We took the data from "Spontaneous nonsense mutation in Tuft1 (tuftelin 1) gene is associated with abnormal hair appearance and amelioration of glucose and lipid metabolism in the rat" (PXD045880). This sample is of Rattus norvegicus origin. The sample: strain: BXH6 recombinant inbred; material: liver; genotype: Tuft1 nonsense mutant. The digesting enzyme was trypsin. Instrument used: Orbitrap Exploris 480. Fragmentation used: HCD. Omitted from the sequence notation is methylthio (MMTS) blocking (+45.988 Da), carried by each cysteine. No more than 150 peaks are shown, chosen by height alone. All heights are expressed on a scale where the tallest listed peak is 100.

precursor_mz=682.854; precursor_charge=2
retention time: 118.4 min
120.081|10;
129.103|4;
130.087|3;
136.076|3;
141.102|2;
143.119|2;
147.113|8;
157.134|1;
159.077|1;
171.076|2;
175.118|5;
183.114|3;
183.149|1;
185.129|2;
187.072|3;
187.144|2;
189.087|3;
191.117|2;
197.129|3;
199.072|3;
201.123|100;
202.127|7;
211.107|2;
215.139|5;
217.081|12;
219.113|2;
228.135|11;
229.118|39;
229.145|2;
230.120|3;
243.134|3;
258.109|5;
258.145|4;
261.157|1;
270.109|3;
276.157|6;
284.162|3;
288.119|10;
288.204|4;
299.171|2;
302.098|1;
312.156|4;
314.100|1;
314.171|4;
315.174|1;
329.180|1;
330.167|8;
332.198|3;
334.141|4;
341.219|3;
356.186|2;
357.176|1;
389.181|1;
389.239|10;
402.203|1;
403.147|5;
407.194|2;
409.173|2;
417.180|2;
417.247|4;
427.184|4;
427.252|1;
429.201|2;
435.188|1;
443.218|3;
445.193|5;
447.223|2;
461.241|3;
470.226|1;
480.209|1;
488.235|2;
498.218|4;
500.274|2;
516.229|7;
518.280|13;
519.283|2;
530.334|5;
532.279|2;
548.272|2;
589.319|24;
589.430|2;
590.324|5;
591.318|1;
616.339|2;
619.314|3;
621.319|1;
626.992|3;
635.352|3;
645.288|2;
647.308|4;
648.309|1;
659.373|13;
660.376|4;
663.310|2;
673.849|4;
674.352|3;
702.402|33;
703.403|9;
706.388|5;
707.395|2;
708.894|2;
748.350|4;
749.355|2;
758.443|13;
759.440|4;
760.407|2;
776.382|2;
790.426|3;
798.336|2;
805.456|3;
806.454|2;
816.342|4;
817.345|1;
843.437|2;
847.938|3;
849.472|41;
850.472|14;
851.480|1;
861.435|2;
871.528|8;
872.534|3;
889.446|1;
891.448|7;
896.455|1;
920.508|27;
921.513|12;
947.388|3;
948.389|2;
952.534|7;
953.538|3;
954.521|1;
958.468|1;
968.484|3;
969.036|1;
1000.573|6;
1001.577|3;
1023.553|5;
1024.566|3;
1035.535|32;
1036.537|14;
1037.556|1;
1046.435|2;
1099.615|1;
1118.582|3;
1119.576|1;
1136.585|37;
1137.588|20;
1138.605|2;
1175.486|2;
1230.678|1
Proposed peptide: DLTDAFLAEIEK
ID confidence: near certain
Other possibilities: none
Modifications: none
Chemical formula: C61H97N13O22
Intensity explained: 71%
Organism: Rattus norvegicus
Precursor neutral mass: 1363.693 Da
Marked peaks:
120.081 immonium F
129.103 y_1-18
130.087 y_1-17
147.113 y_1
157.134 internal LA-28
159.077 internal DA-28
185.129 internal LA
187.072 internal DA
187.144 internal LT-28
189.087 internal TD-28
191.117 internal AF-28
197.129 internal LT-18
199.072 internal TD-18
201.123 a_2
202.127 a_2+i
211.107 b_2-18
215.139 internal LT
217.081 internal TD
219.113 internal AF
229.118 b_2
230.120 b_2+i
243.134 internal EI
258.145 y_2-18
261.157 internal FL
270.109 internal TDA-18
276.157 y_2
288.119 internal TDA
312.156 b_3-18
314.171 internal LAE
315.174 internal LAE+i
330.167 b_3
332.198 internal AFL
334.141 internal DAF
389.239 y_3
427.184 b_4-18
427.252 internal LAEI
435.188 internal TDAF
445.193 b_4
447.223 internal DAFL
461.241 internal FLAE
488.235 a_5
498.218 b_5-18
500.274 y_4-18
516.229 b_5
518.280 y_4
519.283 y_4+i
589.319 y_5
590.324 y_5+i
616.339 y_11-18(2+)
645.288 b_6-18
673.849 parent-18(2+)
674.352 parent-18(2+)+i
702.402 y_6
703.403 y_6+i
776.382 b_7
849.472 y_7
850.472 y_7+i
851.480 y_7+2i
920.508 y_8
921.513 y_8+i
1035.535 y_9
1036.537 y_9+i
1118.582 y_10-18
1119.576 y_10-18+i
1136.585 y_10
1137.588 y_10+i